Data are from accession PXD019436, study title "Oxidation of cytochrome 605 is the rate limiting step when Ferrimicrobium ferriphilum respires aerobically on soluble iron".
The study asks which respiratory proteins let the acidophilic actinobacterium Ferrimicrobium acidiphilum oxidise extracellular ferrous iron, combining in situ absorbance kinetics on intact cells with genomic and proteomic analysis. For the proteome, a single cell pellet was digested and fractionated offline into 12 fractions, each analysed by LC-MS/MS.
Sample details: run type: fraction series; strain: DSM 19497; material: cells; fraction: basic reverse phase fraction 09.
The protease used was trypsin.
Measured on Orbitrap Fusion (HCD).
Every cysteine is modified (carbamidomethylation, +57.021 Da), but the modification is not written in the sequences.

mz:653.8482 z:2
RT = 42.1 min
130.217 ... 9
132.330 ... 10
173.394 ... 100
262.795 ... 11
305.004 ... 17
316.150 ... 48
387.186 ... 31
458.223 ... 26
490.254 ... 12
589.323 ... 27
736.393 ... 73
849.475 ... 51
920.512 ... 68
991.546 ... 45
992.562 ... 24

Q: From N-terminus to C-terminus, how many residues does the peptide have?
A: 12 amino acid residues.

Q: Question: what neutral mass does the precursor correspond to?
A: 1305.682 Da = 2 × (m/z − 1.00728).

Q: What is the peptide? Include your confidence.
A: SDLAALFVDDLK (firm, 99%)

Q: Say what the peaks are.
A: 316.150 is b3; 387.186 is b4; 458.223 is b5; 490.254 is y4; 589.323 is y5; 736.393 is y6; 849.475 is y7; 920.512 is y8; 991.546 is y9

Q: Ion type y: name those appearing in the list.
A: y4, y5, y6, y7, y8 and y9.